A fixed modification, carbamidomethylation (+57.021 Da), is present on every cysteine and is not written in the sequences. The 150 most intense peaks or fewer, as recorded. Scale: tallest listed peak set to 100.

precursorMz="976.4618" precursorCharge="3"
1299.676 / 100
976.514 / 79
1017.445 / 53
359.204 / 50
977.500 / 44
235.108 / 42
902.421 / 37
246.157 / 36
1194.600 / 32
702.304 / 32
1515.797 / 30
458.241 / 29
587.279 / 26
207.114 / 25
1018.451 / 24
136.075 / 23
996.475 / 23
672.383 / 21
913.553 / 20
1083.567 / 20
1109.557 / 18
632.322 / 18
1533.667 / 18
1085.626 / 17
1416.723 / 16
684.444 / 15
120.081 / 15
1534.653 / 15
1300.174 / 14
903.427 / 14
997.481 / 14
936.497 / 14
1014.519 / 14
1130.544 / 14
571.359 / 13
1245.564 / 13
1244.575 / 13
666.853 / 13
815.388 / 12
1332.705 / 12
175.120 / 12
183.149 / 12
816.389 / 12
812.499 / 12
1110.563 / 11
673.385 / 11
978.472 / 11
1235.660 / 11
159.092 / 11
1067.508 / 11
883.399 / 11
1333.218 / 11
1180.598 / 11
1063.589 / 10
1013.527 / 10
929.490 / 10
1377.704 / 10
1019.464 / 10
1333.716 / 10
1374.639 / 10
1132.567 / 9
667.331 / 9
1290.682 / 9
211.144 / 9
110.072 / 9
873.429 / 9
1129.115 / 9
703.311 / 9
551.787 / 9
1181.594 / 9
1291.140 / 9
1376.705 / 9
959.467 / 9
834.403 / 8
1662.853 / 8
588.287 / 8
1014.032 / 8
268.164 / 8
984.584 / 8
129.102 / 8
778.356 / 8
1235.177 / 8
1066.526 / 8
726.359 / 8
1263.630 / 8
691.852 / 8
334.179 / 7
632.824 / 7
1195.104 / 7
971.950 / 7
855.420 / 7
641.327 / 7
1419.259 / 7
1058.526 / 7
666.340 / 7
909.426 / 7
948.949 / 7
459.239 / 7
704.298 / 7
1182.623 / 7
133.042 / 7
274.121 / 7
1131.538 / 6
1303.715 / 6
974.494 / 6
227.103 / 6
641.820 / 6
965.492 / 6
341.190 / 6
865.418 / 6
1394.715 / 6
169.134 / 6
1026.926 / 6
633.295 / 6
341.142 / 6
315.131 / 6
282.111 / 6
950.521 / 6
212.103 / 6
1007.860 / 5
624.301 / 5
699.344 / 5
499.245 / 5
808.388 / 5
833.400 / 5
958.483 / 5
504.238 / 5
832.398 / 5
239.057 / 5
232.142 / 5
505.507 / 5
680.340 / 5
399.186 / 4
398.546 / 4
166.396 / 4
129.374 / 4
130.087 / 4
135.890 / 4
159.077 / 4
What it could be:
#1 YPN(deam)KYESIIATLCENLDSLDEPDAR, probability 0.85
#2 other, probability 0.15
Molecular formula: C126H195N31O47S
Monoisotopic mass: 2926.3542 Da
Intensity explained: 33%
Backbone bonds with an ion: 18 of 24
Observed mass: 2926.364 Da
Residues the ladder does not order: Y1-K4, Y5-E6, C13-E14, P22-D23
Peak assignments: 133.04 = Imm-C(cam) | 136.08 = Imm-Y | 175.12 = y1 | 246.16 = y2 | 458.24 = y4 | 504.24 = b4 | 587.28 = y5 | 588.29 = y5 M+1 | 632.32 = b11-H2O 2+ | 632.82 = b11-H2O 2+ M+1 | 633.30 = int. PN(deam)KYE | 641.33 = b11 2+ | 702.30 = y6 | 703.31 = y6 M+1 | 778.36 = b6-H2O | 815.39 = y7 | 816.39 = y7 M+1 | 833.40 = b14-H2O 2+ | 883.40 = b7 | 902.42 = y8 | 903.43 = y8 M+1 | 978.47 = b8-H2O | 996.48 = b8 | 997.48 = b8 M+1 | 1017.45 = y9 | 1018.45 = y9 M+1 | 1066.53 = y19 2+ | 1109.56 = b9 | 1110.56 = b9 M+1 | 1130.54 = y10 | 1131.54 = y10 M+1 | 1180.60 = b10 | 1181.59 = b10 M+1 | 1244.58 = y11 | 1263.63 = b11-H2O | 1376.71 = b12-H2O | 1377.70 = b12-NH3 | 1394.72 = b12 | 1533.67 = y13

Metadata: The sample was sourced from Homo sapiens. Sample conditions: material: cell lysate affinity pull-down. The digestion used trypsin. Instrument and fragmentation method: Q Exactive Plus, HCD.